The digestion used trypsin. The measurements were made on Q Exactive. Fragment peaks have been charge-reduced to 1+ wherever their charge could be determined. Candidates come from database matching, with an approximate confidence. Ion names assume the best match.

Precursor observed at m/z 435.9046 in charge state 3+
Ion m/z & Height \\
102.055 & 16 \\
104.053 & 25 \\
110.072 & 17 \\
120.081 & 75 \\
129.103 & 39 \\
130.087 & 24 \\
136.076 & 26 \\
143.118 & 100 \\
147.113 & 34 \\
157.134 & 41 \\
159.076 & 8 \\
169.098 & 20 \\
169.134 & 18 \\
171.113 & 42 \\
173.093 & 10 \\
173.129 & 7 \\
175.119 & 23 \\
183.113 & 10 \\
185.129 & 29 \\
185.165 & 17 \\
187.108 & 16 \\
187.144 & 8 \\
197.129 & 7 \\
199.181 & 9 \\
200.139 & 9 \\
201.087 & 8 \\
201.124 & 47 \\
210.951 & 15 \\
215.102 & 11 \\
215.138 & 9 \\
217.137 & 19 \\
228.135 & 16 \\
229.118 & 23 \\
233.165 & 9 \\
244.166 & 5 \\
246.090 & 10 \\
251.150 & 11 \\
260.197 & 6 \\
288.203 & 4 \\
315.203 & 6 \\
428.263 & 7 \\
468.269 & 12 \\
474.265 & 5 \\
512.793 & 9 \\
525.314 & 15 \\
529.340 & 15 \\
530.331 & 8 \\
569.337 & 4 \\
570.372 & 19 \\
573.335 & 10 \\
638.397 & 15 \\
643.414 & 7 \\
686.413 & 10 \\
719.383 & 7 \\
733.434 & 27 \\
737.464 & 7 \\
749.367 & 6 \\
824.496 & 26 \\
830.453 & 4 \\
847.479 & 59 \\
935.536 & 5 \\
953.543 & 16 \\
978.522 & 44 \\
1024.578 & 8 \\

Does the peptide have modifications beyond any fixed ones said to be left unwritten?
None to report.

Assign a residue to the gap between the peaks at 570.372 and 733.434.
Measured gap 163.062 versus residue mass 163.063: a match to tyrosine (Y).

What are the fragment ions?
y1 +K	147.113
y3 +PA	315.203
y5 +VR	570.372
y6 +Y	733.434
y7 +N	847.479
y8 +M	978.522
b2 +VD	215.102
y1-H2O	129.103
y1-NH3	130.087
y2-H2O	200.139
y2-NH3	201.124
y7-NH3	830.453
a2	187.108
immonium M	104.053
immonium Y	136.076

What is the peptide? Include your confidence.
VDIMNYVRPAK
ID confidence: confident, 99%

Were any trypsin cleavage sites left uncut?
No missed sites.

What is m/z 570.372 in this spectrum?
mz=570.372; ion=y5; description=the last 5 residues (VRPAK), charge 1+

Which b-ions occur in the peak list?
b2.

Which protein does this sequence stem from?
Coatomer subunit beta (Q9NFU6), residues 845 to 855.